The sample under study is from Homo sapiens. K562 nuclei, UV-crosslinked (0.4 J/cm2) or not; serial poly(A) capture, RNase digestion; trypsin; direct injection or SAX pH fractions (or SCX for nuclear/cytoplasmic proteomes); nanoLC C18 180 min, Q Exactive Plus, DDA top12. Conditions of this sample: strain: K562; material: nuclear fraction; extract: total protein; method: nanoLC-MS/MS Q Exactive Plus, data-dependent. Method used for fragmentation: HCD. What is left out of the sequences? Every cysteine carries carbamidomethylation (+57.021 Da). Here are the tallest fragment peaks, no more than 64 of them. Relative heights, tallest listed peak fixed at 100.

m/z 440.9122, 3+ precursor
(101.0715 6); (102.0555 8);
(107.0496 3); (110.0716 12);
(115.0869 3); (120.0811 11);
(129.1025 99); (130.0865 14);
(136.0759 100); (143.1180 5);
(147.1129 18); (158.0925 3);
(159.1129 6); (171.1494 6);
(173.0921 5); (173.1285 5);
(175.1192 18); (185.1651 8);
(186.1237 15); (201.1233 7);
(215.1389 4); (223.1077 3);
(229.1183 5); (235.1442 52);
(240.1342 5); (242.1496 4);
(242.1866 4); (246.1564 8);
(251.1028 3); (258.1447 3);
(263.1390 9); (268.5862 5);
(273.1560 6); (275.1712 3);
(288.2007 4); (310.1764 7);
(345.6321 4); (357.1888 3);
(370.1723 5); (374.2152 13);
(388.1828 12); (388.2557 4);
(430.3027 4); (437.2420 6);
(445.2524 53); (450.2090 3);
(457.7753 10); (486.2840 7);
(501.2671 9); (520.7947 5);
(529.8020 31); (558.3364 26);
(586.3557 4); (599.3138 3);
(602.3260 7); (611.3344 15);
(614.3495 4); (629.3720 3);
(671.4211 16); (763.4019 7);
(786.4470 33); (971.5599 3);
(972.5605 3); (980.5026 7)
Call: VYSGKDLIAQAR
Reliability: secure, 99%
Mods: none
Error: -3.8 ppm
Bonds covered: 11 of 11
Protein match: Nucleolar RNA helicase 2 (DDX21, Q9NR30)
Protein positions: 220-231
Protein's organism: Homo sapiens
Neutral mass: 1319.715 Da
Matched peaks:
(101.0715 6) Q immonium; (102.0555 8) ?;
(107.0496 3) ?; (110.0716 12) ?;
(115.0869 3) ?; (120.0811 11) ?;
(129.1025 99) ?; (130.0865 14) ?;
(136.0759 100) Y immonium; (143.1180 5) ?;
(147.1129 18) ?; (158.0925 3) y_1-NH3;
(159.1129 6) ?; (171.1494 6) ?;
(173.0921 5) ?; (173.1285 5) ?;
(175.1192 18) y_1; (185.1651 8) ?;
(186.1237 15) int(GK); (201.1233 7) int(DL-CO);
(215.1389 4) ?; (223.1077 3) int(YS-CO);
(229.1183 5) int(DL); (235.1442 52) a_2;
(240.1342 5) ?; (242.1496 4) ?;
(242.1866 4) ?; (246.1564 8) y_2;
(251.1028 3) int(YS); (258.1447 3) ?;
(263.1390 9) b_2; (268.5862 5) ?;
(273.1560 6) int(SGK); (275.1712 3) ?;
(288.2007 4) ?; (310.1764 7) ?;
(345.6321 4) ?; (357.1888 3) y_3-NH3;
(370.1723 5) ?; (374.2152 13) y_3;
(388.1828 12) int(SGKD); (388.2557 4) ?;
(430.3027 4) ?; (437.2420 6) ?;
(445.2524 53) y_4; (450.2090 3) ?;
(457.7753 10) y_8++; (486.2840 7) y_9++;
(501.2671 9) ?; (520.7947 5) y_10-H2O++;
(529.8020 31) y_10++; (558.3364 26) y_5;
(586.3557 4) ?; (599.3138 3) ?;
(602.3260 7) y_11-H2O++; (611.3344 15) y_11++;
(614.3495 4) ?; (629.3720 3) ?;
(671.4211 16) y_6; (763.4019 7) b_7;
(786.4470 33) y_7; (971.5599 3) y_9;
(972.5605 3) y_9 13C; (980.5026 7) ?